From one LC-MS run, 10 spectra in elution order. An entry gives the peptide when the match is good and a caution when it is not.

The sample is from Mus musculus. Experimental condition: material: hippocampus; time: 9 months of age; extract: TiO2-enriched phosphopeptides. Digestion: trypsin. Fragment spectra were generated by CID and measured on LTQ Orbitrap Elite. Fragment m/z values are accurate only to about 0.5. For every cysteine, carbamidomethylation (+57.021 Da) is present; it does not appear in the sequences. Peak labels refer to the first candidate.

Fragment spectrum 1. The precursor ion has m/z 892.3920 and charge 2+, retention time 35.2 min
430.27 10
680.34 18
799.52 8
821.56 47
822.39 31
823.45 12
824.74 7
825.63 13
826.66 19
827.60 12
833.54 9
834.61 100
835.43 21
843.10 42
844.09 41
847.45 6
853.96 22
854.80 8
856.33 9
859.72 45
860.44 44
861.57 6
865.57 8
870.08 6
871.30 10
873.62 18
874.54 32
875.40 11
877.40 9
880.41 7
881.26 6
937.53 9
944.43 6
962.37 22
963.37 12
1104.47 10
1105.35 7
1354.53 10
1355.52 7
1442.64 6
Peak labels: 680.34: y6+ | 822.39: y8+ +AA | 937.53: y9+ +D | 1354.53: y14+ | 430.27: b4+ | 847.45: b9+ | 962.37: b10+ +D | 1104.47: b12+ +AA | 944.43: b10-H2O+ | 1442.64: b16-H3PO4+ | 843.10: precursor-H3PO4++ | 823.45: y8+ isotope | 963.37: b10+ isotope | 1105.35: b12+ isotope
Hits:
* KEGDGSATTDAAPATS[Phospho]PK (75%)
* KEGDGSATTDAAPAT[Phospho]SPK (15%)
Positional isomers that this scan does not fully resolve.
Taxon: Mus musculus

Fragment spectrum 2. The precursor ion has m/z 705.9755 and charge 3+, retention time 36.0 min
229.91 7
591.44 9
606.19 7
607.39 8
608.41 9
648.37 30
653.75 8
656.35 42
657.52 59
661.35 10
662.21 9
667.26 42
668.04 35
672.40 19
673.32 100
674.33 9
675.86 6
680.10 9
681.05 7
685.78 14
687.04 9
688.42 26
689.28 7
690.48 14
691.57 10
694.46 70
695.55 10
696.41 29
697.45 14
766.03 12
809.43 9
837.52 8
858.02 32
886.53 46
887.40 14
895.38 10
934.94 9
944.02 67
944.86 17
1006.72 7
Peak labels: 766.03: y13++ | 809.43: y14++ +S | 858.02: y15++ +P | 886.53: y16++ +G | 591.44: y16+++ | 944.02: y17++ +D | 229.91: b2+ +ND | 657.52: b18+++ | 688.42: y12-H3PO4++ | 837.52: y16-H3PO4++ | 934.94: y17-H2O++
Hits:
* NDDGPSGQTSESLKKS[Phospho]EEK (30%)
* NDDGPSGQTSES[Phospho]LKKSEEK (25%)
* NDDGPSGQTS[Phospho]ESLKKSEEK (20%)
* NDDGPSGQT[Phospho]SESLKKSEEK (10%)
* other (15%)
Positional isomers that this scan does not fully resolve.
Taxon: Mus musculus

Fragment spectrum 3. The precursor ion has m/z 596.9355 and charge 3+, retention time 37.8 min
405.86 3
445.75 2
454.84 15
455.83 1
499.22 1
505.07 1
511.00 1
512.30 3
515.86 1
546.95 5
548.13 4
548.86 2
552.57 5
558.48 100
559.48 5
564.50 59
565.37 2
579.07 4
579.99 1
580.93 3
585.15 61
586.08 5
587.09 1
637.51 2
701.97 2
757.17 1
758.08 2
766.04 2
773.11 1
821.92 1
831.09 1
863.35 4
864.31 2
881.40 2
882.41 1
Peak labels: 454.84: y7++ | 512.30: y8++ +D | 580.93: y9++ +H | 766.04: y12++ +QEL | 881.40: b7+ | 405.86: y7-H3PO4++ | 863.35: b7-H2O+ | 564.50: precursor-H3PO4+++ | 864.31: b7-H2O+ isotope | 882.41: b7+ isotope
Hits:
* EEQELHDIHSTRS[Phospho]K (35%)
* EEQELHDIHS[Phospho]TRSK (35%)
* EEQELHDIHST[Phospho]RSK (20%)
Positional isomers that this scan does not fully resolve.
Taxon: Mus musculus

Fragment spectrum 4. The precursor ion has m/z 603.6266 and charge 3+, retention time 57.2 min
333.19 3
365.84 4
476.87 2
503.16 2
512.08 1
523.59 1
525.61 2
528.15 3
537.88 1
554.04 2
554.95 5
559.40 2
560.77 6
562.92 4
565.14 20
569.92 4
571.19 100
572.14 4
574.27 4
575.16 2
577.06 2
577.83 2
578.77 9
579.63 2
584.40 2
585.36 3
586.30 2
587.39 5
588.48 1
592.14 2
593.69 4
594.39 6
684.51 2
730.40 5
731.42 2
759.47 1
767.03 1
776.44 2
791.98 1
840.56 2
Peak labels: 587.39: y5+ | 333.19: b6-H3PO4++ | 562.92: b11-H3PO4++ | 571.19: precursor-H3PO4+++ | 588.48: y5+ isotope
Hits:
* RERPGS[Phospho]TGEGDLVSLR (80%)
* RERPGST[Phospho]GEGDLVSLR (10%)
Positional isomers that this scan does not fully resolve.
Taxon: Mus musculus

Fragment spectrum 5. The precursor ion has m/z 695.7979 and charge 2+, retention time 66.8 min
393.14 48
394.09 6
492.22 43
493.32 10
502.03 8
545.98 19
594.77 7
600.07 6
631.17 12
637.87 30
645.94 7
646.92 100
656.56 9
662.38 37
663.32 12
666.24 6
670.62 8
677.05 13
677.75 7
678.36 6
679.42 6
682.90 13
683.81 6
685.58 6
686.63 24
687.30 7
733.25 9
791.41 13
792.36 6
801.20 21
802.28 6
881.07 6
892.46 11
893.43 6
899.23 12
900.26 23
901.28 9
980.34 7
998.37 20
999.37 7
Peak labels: 393.14: y3+ +FAR | 492.22: y4+ +V | 662.38: y6+ +GL | 791.41: y7+ +E | 892.46: y8+ +T | 594.77: y10++ +S[Phospho]E | 600.07: b5+ | 899.23: b8+ +EGL | 998.37: b9+ +V | 545.98: y10-H3PO4++ | 502.03: b5-H3PO4+ | 631.17: b6-H3PO4+ | 801.20: b8-H3PO4+ | 900.26: b9-H3PO4+ | 980.34: b9-H2O+ | 646.92: precursor-H3PO4++ | 686.63: precursor-H2O++ | 394.09: y3+ isotope | 493.32: y4+ isotope | 663.32: y6+ isotope | 792.36: y7+ isotope | 802.28: b8-H3PO4+ isotope | 893.43: y8+ isotope | 901.28: b9-H3PO4+ isotope | 999.37: b9+ isotope
Hits:
* SDS[Phospho]ETEGLVFAR (90%)
* S[Phospho]DSETEGLVFAR (5%)
Positional isomers that this scan does not fully resolve.
Modified residues: phosphorylation on S3
Chemical formula: C55H88N15O25P
Mass error: -0.1 ppm
Taxon: Mus musculus

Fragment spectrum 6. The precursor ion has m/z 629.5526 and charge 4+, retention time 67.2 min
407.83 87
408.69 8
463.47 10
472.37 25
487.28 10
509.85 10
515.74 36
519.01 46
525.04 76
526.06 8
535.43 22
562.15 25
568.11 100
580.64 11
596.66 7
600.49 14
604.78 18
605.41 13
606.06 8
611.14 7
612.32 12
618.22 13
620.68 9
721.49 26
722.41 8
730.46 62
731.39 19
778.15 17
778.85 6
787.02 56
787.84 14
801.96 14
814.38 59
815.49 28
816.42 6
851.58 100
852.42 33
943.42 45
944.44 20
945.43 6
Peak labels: 618.22: y5+ | 814.38: y7+ +PV | 407.83: y7++ | 943.42: y8+ +E | 472.37: y8++ | 730.46: b13++ | 787.02: b14++ +I | 525.04: b14+++ | 851.58: b15++ +E | 568.11: b15+++ | 721.49: b13-H2O++ | 487.28: y4-NH3+ or b13+++ | 815.49: y7+ isotope | 944.44: y8+ isotope
Hits:
* DRSSS[Phospho]APNVHINTIEPVNIDEK (30%)
* DRSS[Phospho]SAPNVHINTIEPVNIDEK (25%)
* DRS[Phospho]SSAPNVHINTIEPVNIDEK (25%)
* DRSSSAPNVHINT[Phospho]IEPVNIDEK (5%)
Positional isomers that this scan does not fully resolve.
Taxon: Mus musculus

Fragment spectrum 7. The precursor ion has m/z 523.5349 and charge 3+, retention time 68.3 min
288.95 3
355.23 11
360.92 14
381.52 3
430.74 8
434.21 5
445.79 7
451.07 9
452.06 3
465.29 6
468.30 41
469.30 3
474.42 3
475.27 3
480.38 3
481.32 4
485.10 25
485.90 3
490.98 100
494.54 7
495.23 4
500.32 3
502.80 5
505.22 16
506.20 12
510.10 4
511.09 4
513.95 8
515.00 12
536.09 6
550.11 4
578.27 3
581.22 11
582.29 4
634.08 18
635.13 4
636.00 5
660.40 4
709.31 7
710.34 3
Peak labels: 434.21: y3+ +CVR | 581.22: y4+ +F | 709.31: y5+ +Q | 355.23: y5++ | 468.30: y7++ +PE | 578.27: y9++ +GY | 634.08: b5+ | 536.09: b5-H3PO4+ | 490.98: precursor-H3PO4+++ | 582.29: y4+ isotope | 635.13: b5+ isotope | 710.34: y5+ isotope
Hits:
* S[Phospho]MDGYPEQFCVR (99%)
Modified residues: phosphorylation on S1
Chemical formula: C63H94N17O24PS2
Mass error: -0.5 ppm
Taxon: Mus musculus

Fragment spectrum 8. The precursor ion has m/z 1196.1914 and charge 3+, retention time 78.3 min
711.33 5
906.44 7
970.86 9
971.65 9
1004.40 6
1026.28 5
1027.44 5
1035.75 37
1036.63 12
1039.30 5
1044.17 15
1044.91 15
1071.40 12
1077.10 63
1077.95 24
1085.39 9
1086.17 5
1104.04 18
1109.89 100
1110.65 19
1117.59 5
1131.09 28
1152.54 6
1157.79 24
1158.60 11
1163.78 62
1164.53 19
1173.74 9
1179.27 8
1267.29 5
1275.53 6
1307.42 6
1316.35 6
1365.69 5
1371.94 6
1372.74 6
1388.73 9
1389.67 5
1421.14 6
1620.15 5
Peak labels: 1004.40: y9+ | 1117.59: y10+ +L | 1275.53: y12+ +SA | 1388.73: y13+ +L | 906.44: y17++ | 970.86: y18++ +E | 1035.75: y19++ +E | 1085.39: y20++ +V | 1109.89: y30+++ | 1316.35: y24-H3PO4++ | 711.33: b7-H2O+ | 1077.10: y29+++ or y30-H3PO4+++ | 1163.78: precursor-H3PO4+++ | 1389.67: y13+ isotope
Hits:
* EMPGSNIES[Phospho]S[Phospho]PEVEERPAVLSALDQSQSQPSK (40%)
* EMPGS[Phospho]NIESS[Phospho]PEVEERPAVLSALDQSQSQPSK (35%)
* EMPGS[Phospho]NIES[Phospho]SPEVEERPAVLSALDQSQSQPSK (10%)
Positional isomers that this scan does not fully resolve.
Taxon: Mus musculus

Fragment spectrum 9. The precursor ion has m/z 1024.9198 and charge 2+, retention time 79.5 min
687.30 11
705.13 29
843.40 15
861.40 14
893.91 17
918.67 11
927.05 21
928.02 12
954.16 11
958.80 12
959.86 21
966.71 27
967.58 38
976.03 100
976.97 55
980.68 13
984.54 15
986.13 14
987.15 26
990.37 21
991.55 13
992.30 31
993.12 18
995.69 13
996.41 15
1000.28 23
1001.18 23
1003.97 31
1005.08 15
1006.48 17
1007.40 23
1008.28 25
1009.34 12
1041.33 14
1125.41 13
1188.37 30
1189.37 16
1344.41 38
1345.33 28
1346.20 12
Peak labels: 954.16: y8+ | 1041.33: y9+ +S | 1188.37: y10+ +F | 1344.41: y12+ +GV | 893.91: y18++ | 967.58: y19++ +F | 705.13: b8+ | 861.40: b10+ +GV | 1008.28: b11+ +F | 687.30: b8-H2O+ | 843.40: b10-H2O+ | 990.37: b11-H2O+ | 976.03: precursor-H3PO4++ | 991.55: b11-H2O+ isotope | 1009.34: b11+ isotope | 1345.33: y12+ isotope
Hits:
* DFSGAGGIGVFSES[Phospho]SSVAS[Phospho]K (15%)
* DFSGAGGIGVFSESS[Phospho]SVAS[Phospho]K (15%)
* DFSGAGGIGVFSES[Phospho]SS[Phospho]VASK (15%)
* DFSGAGGIGVFSESSS[Phospho]VAS[Phospho]K (15%)
* other (40%)
Positional isomers that this scan does not fully resolve.

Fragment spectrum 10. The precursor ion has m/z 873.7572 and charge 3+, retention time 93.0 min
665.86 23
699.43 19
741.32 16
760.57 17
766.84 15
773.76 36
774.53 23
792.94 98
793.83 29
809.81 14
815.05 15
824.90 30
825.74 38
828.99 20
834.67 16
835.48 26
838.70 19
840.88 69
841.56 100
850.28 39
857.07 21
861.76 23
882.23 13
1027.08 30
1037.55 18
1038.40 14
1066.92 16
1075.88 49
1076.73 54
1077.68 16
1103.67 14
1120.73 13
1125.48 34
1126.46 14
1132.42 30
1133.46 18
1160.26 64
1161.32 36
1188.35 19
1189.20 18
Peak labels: 699.43: y6+ | 1075.88: y18++ | 1160.26: y20++ +PA | 773.76: y20+++ | 792.94: y21+++ +G | 838.70: y15-H3PO4++ | 1027.08: y18-H3PO4++ or y17++ | 841.56: precursor-H3PO4+++
Hits:
* GSVGPAPS[Phospho]LSELDLRPPS[Phospho]PINLSR (45%)
* GSVGPAPSLS[Phospho]ELDLRPPS[Phospho]PINLSR (25%)
* GSVGPAPS[Phospho]LS[Phospho]ELDLRPPSPINLSR (5%)
* GSVGPAPSLSELDLRPPS[Phospho]PINLS[Phospho]R (5%)
* other (20%)
Positional isomers that this scan does not fully resolve.